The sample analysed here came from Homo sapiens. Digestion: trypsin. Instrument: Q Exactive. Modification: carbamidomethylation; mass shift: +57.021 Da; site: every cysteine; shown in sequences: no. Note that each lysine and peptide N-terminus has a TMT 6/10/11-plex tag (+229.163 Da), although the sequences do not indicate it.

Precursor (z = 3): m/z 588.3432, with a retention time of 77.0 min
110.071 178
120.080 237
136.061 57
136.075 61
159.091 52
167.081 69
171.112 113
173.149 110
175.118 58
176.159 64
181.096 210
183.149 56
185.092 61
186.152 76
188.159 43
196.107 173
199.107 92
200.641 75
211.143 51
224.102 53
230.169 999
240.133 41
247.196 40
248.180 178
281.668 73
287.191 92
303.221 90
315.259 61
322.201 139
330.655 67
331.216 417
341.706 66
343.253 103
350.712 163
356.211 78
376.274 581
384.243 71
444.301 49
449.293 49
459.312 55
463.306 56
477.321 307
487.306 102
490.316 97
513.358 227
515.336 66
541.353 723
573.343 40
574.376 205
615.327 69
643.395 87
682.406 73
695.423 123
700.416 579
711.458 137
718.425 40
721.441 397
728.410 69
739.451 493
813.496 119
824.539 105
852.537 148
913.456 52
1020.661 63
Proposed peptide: TPLPTIIGS(ph)PTK
Estimated confidence: 0.99
Bonds covered: 7 of 11; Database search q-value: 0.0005; Protein match: Serine/threonine-protein kinase ULK2 (ULK2, Q8IYT8); Position in protein: 592-603; Organism: Homo sapiens
Identified fragments:
110.071 178 unknown
120.080 237 unknown
136.061 57 unknown
136.075 61 unknown
159.091 52 unknown
167.081 69 unknown
171.112 113 int IG
173.149 110 unknown
175.118 58 unknown
176.159 64 unknown
181.096 210 int PT-18
183.149 56 int PL-28
185.092 61 unknown
186.152 76 unknown
188.159 43 unknown
196.107 173 unknown
199.107 92 int PT
200.641 75 unknown
211.143 51 int PL
224.102 53 unknown
230.169 999 intact tag
240.133 41 unknown
247.196 40 unknown
248.180 178 unknown
281.668 73 unknown
287.191 92 unknown
303.221 90 a(1)
315.259 61 unknown
322.201 139 y(4)-98(2+)
330.655 67 unknown
331.216 417 b(1)
341.706 66 unknown
343.253 103 unknown
350.712 163 y(5)-98(2+)
356.211 78 unknown
376.274 581 y(1)
384.243 71 unknown
444.301 49 unknown
449.293 49 unknown
459.312 55 y(2)-18
463.306 56 unknown
477.321 307 y(2)
487.306 102 unknown
490.316 97 unknown
513.358 227 a(3)
515.336 66 unknown
541.353 723 b(3)
573.343 40 unknown
574.376 205 y(3)
615.327 69 unknown
643.395 87 y(4)-98
682.406 73 unknown
695.423 123 unknown
700.416 579 y(5)-98
711.458 137 a(5)
718.425 40 unknown
721.441 397 b(5)-18
728.410 69 unknown
739.451 493 b(5)
813.496 119 y(6)-98
824.539 105 a(6)
852.537 148 b(6)
913.456 52 unknown
1020.661 63 unknown